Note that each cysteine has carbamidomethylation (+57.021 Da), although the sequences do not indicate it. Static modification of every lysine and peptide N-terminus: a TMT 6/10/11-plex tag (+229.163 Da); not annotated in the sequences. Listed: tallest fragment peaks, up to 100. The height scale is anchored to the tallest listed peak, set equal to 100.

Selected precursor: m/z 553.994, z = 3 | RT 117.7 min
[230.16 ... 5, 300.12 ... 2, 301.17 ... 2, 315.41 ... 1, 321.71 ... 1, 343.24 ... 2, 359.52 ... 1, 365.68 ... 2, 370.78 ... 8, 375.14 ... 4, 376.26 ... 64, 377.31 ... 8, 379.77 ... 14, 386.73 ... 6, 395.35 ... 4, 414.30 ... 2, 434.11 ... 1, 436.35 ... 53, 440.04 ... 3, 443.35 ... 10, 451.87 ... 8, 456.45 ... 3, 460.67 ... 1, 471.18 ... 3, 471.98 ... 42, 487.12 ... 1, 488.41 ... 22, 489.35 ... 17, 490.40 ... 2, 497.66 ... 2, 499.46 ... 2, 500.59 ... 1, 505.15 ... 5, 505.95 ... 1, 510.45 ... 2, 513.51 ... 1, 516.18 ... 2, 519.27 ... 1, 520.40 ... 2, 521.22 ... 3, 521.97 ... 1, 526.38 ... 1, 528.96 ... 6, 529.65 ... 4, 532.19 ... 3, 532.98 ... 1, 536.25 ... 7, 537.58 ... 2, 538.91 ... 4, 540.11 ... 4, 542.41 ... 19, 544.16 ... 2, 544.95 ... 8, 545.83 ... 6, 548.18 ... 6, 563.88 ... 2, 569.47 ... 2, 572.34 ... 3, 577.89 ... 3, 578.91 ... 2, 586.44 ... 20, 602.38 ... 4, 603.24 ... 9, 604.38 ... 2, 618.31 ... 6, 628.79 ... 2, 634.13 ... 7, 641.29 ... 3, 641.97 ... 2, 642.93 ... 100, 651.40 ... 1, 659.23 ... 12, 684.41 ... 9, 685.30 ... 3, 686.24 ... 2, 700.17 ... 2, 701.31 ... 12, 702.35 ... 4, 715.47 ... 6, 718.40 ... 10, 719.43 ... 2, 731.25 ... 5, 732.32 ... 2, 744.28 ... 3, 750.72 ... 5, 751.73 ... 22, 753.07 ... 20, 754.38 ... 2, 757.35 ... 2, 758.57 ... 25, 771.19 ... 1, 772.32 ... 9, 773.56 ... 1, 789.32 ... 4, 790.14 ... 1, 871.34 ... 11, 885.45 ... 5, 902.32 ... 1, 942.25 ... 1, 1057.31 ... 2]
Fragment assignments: 376.26 -> y1, 603.24 -> y3, 718.40 -> y4, 789.32 -> y5, 395.35 -> y5(2+), 451.87 -> y6(2+), 544.95 -> y8(2+), 572.34 -> b3, 659.23 -> b4, 758.57 -> b5, 379.77 -> b5(2+), 871.34 -> b6, 436.35 -> b6(2+), 471.98 -> b7(2+), 642.93 -> b10(2+), 701.31 -> y4-NH3, 772.32 -> y5-NH3, 641.29 -> b4-H2O, 586.44 -> b9(2+) or y3-NH3, 377.31 -> y1 M+1, 604.38 -> y3 M+1, 702.35 -> y4-NH3 M+1, 719.43 -> y4 M+1, 790.14 -> y5 M+1
Hits:
  DLNSVLADNLK (confidence 99%)
Modified residues: only the fixed ones
Bonds covered: 7 of 10
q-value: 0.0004
Protein: VWFA and cache domain-containing protein 1 (CACHD1, Q5VU97)
Residues: 169-179
Measured neutral mass: 1658.960 Da
Order not fixed by the main ion series: D1-N3, N9-L10

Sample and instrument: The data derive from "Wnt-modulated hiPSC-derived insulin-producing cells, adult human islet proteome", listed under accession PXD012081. Species: Homo sapiens. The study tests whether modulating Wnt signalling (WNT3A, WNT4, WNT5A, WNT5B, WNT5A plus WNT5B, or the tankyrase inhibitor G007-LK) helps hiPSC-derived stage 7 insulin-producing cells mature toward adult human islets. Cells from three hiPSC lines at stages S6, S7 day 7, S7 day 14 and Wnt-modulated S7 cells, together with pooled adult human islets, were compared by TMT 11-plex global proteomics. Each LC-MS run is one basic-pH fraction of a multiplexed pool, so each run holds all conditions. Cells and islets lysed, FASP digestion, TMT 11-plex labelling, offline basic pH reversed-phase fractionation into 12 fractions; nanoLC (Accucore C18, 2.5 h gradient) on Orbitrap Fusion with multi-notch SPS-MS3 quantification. The sample: run type: fraction series; material: hiPSC-derived pancreatic endocrine cells and adult pancreatic islets (mixed in TMT pool); extract: basic pH reversed-phase peptide fraction. Protease: trypsin. The spectra come from Orbitrap Fusion, and fragmentation was by CID. Fragment m/z values are accurate only to about 0.5.